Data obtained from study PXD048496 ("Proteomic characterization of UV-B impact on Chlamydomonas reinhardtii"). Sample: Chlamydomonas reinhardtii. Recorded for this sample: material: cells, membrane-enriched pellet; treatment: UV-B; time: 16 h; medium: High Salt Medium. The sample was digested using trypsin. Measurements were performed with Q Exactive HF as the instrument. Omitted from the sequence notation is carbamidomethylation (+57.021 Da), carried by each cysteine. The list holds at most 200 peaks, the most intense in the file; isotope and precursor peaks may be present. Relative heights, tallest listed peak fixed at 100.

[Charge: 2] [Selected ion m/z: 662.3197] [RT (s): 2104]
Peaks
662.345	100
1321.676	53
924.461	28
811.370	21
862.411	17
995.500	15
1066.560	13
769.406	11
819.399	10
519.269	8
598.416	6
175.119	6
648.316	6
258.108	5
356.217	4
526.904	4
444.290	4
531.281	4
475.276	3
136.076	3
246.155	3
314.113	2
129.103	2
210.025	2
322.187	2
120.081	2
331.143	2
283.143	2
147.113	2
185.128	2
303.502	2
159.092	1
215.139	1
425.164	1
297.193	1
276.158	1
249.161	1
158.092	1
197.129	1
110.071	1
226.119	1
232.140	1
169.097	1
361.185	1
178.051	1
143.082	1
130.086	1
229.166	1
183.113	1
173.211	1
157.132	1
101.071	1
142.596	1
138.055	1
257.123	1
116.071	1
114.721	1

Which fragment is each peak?
* 175.119 = y1 +R
* 519.269 = y4 +ASW
* 648.316 = y5 +E
* 811.370 = y6 +Y
* 924.461 = y7 +L
* 995.500 = y8 +A
* 143.082 = b2 +AA
* 258.108 = b3 +D
* 158.092 = y1-17
* 136.076 = imm(Y)
* 159.092 = imm(W)

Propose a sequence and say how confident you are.
AADAALYEASWR (confidence 99%)